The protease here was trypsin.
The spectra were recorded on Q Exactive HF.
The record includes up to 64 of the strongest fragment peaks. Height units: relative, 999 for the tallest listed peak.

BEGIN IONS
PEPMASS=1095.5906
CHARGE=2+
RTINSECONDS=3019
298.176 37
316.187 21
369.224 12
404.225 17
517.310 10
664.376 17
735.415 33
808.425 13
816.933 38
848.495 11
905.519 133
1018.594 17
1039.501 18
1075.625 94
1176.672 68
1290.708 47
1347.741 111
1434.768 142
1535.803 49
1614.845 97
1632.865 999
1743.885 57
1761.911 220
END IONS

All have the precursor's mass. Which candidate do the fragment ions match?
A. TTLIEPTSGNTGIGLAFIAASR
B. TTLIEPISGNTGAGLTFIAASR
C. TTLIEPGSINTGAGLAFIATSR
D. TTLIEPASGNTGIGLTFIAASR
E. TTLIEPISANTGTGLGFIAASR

Pick A, TTLIEPTSGNTGIGLAFIAASR.

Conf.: 99%
Peak labels: 404.225: y4 | 517.310: y5 | 664.376: y6 | 735.415: y7 | 848.495: y8 | 905.519: y9 | 1018.594: y10 | 1075.625: y11 | 1176.672: y12 | 1290.708: y13 | 1347.741: y14 | 1434.768: y15 | 1535.803: y16 | 1632.865: y17 | 816.933: y17²⁺ | 1761.911: y18 | 316.187: b3 | 1614.845: y17-H2O | 808.425: y17-NH3²⁺ | 1743.885: y18-H2O | 298.176: b3-H2O